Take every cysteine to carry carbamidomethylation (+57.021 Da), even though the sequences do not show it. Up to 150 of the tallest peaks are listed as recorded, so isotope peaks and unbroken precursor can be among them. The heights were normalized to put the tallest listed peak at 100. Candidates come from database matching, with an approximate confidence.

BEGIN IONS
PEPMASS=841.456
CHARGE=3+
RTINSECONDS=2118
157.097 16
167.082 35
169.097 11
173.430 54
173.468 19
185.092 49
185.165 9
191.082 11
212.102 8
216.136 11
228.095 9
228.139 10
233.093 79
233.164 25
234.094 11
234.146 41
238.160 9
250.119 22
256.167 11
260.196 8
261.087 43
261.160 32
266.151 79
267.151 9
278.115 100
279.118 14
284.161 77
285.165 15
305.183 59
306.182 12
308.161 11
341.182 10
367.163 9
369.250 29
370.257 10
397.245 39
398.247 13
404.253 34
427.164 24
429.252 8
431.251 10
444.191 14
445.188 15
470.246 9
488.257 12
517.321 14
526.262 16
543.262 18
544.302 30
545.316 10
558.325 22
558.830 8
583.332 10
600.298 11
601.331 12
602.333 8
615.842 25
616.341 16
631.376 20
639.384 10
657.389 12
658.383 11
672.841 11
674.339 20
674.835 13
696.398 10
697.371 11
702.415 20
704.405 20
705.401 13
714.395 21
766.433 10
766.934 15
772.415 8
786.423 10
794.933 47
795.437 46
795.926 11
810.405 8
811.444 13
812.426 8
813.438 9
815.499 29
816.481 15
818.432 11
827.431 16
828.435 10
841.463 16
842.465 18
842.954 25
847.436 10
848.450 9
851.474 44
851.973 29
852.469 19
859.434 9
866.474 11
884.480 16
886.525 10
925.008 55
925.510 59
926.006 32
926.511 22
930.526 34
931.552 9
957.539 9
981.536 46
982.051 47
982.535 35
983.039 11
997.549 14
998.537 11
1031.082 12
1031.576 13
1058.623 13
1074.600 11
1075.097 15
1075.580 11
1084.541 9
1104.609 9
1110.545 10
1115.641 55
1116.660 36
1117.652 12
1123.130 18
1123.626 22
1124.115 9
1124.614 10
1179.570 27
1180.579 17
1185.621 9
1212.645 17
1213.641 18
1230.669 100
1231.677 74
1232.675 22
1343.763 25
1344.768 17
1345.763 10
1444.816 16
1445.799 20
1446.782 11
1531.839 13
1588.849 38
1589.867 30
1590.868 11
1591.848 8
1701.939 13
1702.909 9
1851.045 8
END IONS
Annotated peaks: 1230.669 -> y12+, 278.115 -> b2+, 266.151 -> internal PSV-H2O, 284.161 -> internal PSV, 1231.677 -> y12+ isotope, 305.183 -> y3+, 925.510 -> y18++ isotope, 925.008 -> y18++, 1115.641 -> y11+, 185.092 -> internal PS, 794.933 -> y16++, 795.437 -> y16++ isotope, 851.474 -> y17++, 261.087 -> b2-NH3+, 234.146 -> y2+, 397.245 -> internal PSVI, 1588.849 -> y16+, 167.082 -> internal PS-H2O, 930.526 -> y9+, 404.253 -> y4+, 261.160 -> internal IF, 926.006 -> y18++ 2nd isotope, 851.973 -> y17++ isotope, 815.499 -> y8+, 615.842 -> y12++, 1343.763 -> y13+, 233.164 -> internal IF-CO, 1232.675 -> y12+ 2nd isotope, 250.119 -> a2+, 558.325 -> y11++, 1123.626 -> y22++ isotope, 926.511 -> y18++ 3rd isotope, 714.395 -> y14-NH3++, 702.415 -> y7+, 631.376 -> y6+, 852.469 -> y17++ 2nd isotope, 543.262 -> b5-H2O+, 1123.130 -> y22++, 1213.641 -> y12-NH3+, 1344.768 -> y13+ isotope, 1212.645 -> y12-H2O+, 157.097 -> internal PS-CO, 616.341 -> y12++ isotope, 1444.816 -> y14+, 285.165 -> internal PSV isotope, 1075.097 -> y21++ isotope, 279.118 -> b2+ isotope, 444.191 -> b4-H2O+, 1701.939 -> y17+, 1031.576 -> y20++ isotope, 398.247 -> internal PSVI isotope, 1058.623 -> y10+, 1531.839 -> y15+, 1031.082 -> y20++, 1074.600 -> y21++, 216.136 -> y2-H2O+, 1345.763 -> y13+ 2nd isotope, 786.423 -> y16-NH3++, 267.151 -> internal PSV-H2O isotope, 558.830 -> y11++ isotope, 212.102 -> internal NP
Proposed sequence: YNPSVIFLGSTIN[+0.9840]GKDLANIVASK, 0.70; YNPSVIFLGSTLN[+0.9840]GKDLANIVASK, 0.30
I/L variants: identical fragment masses.
Observed mass: 2521.346 Da

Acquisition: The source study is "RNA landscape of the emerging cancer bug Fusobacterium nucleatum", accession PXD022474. Organism of origin: Fusobacterium nucleatum subsp. nucleatum ATCC 23726. Recorded for this sample: strain: ATCC 23726. Peptides were generated by digestion with trypsin. Precursors were fragmented using HCD; instrument: Orbitrap Fusion.